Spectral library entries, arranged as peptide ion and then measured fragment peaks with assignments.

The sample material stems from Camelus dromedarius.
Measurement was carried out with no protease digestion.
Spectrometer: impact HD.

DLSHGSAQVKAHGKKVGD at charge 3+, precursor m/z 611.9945
290.135 189 y3
320.182 149
418.229 190 y4
425.216 508 a4
428.045 177
435.198 565 b4-H2O
453.209 999 b4
480.822 140
498.821 154
501.874 143
510.237 241 b5
550.351 158
603.351 691 y6
614.412 254
740.408 298 y7
796.360 243 b8
811.434 185 y8
939.534 189 y9
Match confidence: secure, 99%

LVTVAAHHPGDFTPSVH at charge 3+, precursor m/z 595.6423
296.196 36 b3-H2O
314.207 67 b3
395.266 38 b4-H2O
413.274 18 b4
417.200 25 internal AAHH
439.229 121 y4
478.727 153 y9^2+
480.256 46
491.241 33 y14^3+
500.234 17
516.268 27
518.241 20
518.919 22
524.923 282 y15^3+
540.280 32 y5
547.257 47 y10^2+
549.785 20 b11^2+
551.275 19
551.942 29
557.946 109 y16^3+
566.641 22
568.318 18
580.987 29
589.322 20
589.638 130 p-H2O^3+
591.667 24
594.003 38
598.878 142
617.315 106
650.804 52
651.305 130 y12^2+
659.813 20
673.848 40 b13^2+
686.823 433 y13^2+
692.407 19 b7
700.342 34
709.347 23
716.384 26
726.361 18
736.357 216 y14^2+
756.880 23 b15-H2O^2+
765.886 22 b15^2+
767.937 23
771.419 21
773.353 18
777.875 41 y15-H2O^2+
786.881 999 y15^2+
806.418 29 b16-H2O^2+
815.421 24 b16^2+
829.465 59 b8
836.415 81 y16^2+
859.393 25 y8
886.415 23
938.437 17 y9-H2O
956.447 177 y9
1093.507 33 y10
1134.539 19
1182.684 139
1185.666 128
1192.670 169
1230.564 90 y11
1319.741 20
1327.719 41
1758.966 53
Match confidence: secure, 99%